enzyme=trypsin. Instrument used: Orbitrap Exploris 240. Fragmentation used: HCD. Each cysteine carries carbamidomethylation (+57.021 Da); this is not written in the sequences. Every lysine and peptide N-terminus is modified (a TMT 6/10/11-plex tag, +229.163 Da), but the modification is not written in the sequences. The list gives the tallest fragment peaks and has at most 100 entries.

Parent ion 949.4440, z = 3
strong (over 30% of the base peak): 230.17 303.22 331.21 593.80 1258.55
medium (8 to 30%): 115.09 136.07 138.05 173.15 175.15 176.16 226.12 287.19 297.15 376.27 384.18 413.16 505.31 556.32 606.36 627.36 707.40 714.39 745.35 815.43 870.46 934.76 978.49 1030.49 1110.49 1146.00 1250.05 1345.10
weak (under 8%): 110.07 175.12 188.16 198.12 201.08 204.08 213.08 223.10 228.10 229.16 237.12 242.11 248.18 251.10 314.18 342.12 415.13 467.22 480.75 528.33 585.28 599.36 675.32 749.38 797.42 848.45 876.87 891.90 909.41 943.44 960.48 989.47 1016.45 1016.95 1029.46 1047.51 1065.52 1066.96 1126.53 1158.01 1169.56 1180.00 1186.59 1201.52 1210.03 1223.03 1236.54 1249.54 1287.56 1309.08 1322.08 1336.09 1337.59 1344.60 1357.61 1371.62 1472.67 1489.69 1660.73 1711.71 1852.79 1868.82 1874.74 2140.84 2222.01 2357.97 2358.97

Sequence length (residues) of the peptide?
The peptide has 20 residues.

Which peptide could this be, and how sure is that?
TPQASTYSYETSDRCYTTEK
Confidence: 0.99
Close rivals: none

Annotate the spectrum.
136.07 Y immonium; 198.12 int(PQ-CO); 223.10 int(YS-CO); 226.12 int(PQ); 230.17 tag ion; 251.10 int(YS); 297.15 int(PQA); 303.22 a1+; 331.21 b1+; 376.27 y1+; 384.18 int(PQAS); 505.31 y2+; 528.33 a3+; 556.32 b3+; 585.28 y7-NH3++; 593.80 y7++; 599.36 a4+; 606.36 y3+; 627.36 b4+; 707.40 y4+; 714.39 b5+; 745.35 y10++; 797.42 b6-H2O+; 815.43 b6+; 870.46 y5+; 943.44 prec-H2O+++; 960.48 b7-H2O+; 978.49 b7+; 1016.45 y14++; 1016.95 y14++ M+1; 1030.49 y6+; 1047.51 b8-H2O+; 1065.52 b8+; 1066.96 y15++; 1110.49 y16++; 1146.00 y17++; 1169.56 y7-NH3+; 1186.59 y7+; 1201.52 y18-NH3++; 1210.03 y18++; 1249.54 y19-H2O++; 1250.05 y19-NH3++; 1258.55 y19++; 1371.62 y9-NH3+; 1472.67 y10-NH3+; 1489.69 y10+; 1660.73 b13+; 1868.82 y13+